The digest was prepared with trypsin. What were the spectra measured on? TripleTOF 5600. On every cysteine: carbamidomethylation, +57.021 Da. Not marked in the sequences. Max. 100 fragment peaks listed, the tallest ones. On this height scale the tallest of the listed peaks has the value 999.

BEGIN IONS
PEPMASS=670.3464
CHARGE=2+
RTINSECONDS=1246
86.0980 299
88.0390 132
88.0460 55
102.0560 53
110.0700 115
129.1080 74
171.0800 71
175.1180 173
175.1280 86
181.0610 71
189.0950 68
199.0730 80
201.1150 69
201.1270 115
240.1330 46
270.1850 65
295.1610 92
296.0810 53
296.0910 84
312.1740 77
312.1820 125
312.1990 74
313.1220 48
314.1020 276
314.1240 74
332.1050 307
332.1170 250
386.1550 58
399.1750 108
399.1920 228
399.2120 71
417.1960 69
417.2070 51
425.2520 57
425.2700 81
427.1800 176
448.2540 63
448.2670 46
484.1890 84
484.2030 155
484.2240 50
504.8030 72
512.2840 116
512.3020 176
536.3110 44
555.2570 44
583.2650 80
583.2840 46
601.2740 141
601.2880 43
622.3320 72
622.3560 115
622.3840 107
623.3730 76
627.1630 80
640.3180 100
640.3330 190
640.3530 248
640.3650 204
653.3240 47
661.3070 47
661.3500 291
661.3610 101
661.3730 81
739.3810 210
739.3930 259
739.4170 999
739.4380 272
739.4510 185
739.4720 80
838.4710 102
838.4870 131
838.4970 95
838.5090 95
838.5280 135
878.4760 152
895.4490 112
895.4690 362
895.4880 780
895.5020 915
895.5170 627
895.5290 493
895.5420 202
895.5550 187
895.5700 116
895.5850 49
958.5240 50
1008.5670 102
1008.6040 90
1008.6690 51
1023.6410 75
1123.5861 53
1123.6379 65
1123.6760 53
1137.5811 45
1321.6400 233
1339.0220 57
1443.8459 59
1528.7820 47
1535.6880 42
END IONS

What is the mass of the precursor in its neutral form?
Result 1338.678 Da; calc: (m/z − 1.00728) × 2.

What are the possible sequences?
ESDIGVVQSLHR (99%)

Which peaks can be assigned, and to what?
y1 +R: 175.1180
y2 +H: 312.1740
y3 +L: 425.2700
y4 +S: 512.3020
y5 +Q: 640.3530
y6 +V: 739.4170
y7 +V: 838.4870
y8 +G: 895.5170
y8(2+): 448.2540
y9 +I: 1008.6040
y9(2+): 504.8030
y10 +D: 1123.6379
b3 +ESD: 332.1050
b6 +IGV: 601.2880
y5-18: 622.3320
y8-17: 878.4760
b2-18: 199.0730
b3-18: 314.1020
b4-18: 427.1800
b5-18: 484.2030
b6-18: 583.2650
a1: 102.0560
parent-18(2+): 661.3500
L/I immonium: 86.0980
D immonium: 88.0390
H immonium: 110.0700

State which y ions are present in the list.
y1, y2, y3, y4, y5, y6, y7, y8, y9 and y10.

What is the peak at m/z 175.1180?
m/z 175.1180 is labelled y1, which refers to the last residue (R), charge 1+.